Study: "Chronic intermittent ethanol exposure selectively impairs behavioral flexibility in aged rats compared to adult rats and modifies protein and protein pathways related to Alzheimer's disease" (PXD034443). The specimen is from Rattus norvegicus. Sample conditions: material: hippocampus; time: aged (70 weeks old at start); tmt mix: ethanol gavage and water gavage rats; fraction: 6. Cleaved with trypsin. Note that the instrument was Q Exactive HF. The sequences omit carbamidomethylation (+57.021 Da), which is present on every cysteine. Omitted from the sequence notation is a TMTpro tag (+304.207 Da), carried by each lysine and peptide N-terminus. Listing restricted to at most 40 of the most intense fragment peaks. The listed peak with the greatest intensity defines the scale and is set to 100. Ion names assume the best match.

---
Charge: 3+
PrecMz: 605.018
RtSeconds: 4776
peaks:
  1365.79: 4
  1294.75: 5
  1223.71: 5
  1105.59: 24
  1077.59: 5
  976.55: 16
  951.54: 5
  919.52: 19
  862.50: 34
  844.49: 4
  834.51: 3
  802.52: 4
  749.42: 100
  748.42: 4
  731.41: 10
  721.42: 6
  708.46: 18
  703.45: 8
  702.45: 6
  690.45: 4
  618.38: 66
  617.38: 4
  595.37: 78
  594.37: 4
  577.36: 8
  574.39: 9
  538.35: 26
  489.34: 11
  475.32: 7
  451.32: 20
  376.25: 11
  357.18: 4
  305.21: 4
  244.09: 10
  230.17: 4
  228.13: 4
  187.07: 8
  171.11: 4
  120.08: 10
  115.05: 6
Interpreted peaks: 451.32 is y1 +K | 538.35 is y2 +S | 595.37 is y3 +G | 708.46 is y4 +L | 951.54 is y7 +GGE | 376.25 is b1 +A | 489.34 is b2 +I | 618.38 is b3 +E | 749.42 is b4 +M | 862.50 is b5 +L | 919.52 is b6 +G | 976.55 is b7 +G | 1105.59 is b8 +E | 577.36 is y3-18 | 690.45 is y4-18 | 731.41 is b4-18 | 844.49 is b5-18 | 721.42 is a4 | 834.51 is a5 | 1077.59 is a8 | 115.05 is int(GG) | 171.11 is int(LG) | 187.07 is int(GE) | 228.13 is int(LGG) | 244.09 is int(GGE) | 357.18 is int(LGGE) | 305.21 is cleaved tag
Matches:
1. AIEMLGGELGSK (99%)
PTMs: only the fixed ones
Calculated monoisotopic mass: 1812.0312 Da
Share of listed intensity explained: 88%
From protein: Fumarate hydratase, mitochondrial (Fh, P14408)
Residues: 158-169
Protein's organism: Rattus norvegicus
Precursor neutral mass: 1812.032 Da
Order taken from the database: none